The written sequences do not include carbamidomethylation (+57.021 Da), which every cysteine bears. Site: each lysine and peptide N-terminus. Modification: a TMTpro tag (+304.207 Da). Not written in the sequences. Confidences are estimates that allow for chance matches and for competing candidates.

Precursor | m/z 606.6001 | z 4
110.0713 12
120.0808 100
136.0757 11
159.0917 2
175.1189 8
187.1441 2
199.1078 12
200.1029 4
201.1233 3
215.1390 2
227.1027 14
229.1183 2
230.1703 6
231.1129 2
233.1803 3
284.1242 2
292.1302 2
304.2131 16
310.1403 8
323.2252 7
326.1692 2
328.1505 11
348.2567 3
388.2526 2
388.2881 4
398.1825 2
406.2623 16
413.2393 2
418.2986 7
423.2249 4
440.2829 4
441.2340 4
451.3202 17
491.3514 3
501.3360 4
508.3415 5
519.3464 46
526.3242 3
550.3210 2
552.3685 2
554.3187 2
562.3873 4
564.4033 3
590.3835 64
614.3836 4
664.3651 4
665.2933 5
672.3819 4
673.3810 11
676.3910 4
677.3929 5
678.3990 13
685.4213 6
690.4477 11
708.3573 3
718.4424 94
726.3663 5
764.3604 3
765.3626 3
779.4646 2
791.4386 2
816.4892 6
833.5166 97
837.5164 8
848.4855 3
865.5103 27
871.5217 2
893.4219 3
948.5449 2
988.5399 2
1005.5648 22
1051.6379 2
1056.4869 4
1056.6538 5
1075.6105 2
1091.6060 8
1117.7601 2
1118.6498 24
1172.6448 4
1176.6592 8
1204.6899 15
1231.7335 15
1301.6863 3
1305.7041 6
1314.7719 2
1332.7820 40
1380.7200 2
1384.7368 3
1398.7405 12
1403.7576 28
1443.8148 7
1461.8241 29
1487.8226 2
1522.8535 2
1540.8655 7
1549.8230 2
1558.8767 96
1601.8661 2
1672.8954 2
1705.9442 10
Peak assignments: 175.12 is y1+ +R, 304.21 is y2++ +K, 833.52 is y4+ +PE, 948.54 is y5+ +D, 1005.56 is y6+ +G, 1118.65 is y7+ +L, 1231.73 is y8+ +L, 1332.78 is y9+ +T, 1461.82 is y10+ +E, 1558.88 is y11+ +P, 1705.94 is y12+ +F, 673.38 is y15+++ +LAQ, 406.26 is b1+ +T, 519.35 is b2+ +L, 590.38 is b3+ +A, 718.44 is b4+ +Q, 865.51 is b5+ +F, 1091.61 is b7+ +PE, 816.49 is y4-NH3+, 988.54 is y6-NH3+, 1314.77 is y9-H2O+, 1443.81 is y10-H2O+, 1540.87 is y11-H2O+, 501.34 is b2-H2O+, 848.49 is b5-NH3+, 491.35 is a2+, 562.39 is a3+, 690.45 is a4+, 837.52 is a5+, 187.14 is internal TL-CO, 199.11 is internal PE-CO, 200.10 is internal AQ, 215.14 is internal TL, 227.10 is internal PE, 310.14 is internal PET-H2O, 328.15 is internal PET, 441.23 is internal PETL, 554.32 is internal PETLL, 120.08 is F immonium
Proposed sequence: TLAQFPETLLGDPEKR
How sure: 99%
Other candidates: none close
Modified residues: only the fixed ones
Molecular formula: C97[13C]14H181N23[15N]4O32
Mass error: -0.2 ppm
Backbone bonds with an ion: 14 of 15
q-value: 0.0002
From protein: Potassium voltage-gated channel subfamily A member 4 (Kcna4, P15385)
Location: 195-210
Residues whose order the peaks leave open: P13-E14

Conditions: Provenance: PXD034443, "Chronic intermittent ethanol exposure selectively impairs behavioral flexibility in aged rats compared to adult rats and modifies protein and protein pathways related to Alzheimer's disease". The sample comes from Rattus norvegicus. Peptides were generated by digestion with trypsin. Acquisition was done on Q Exactive HF.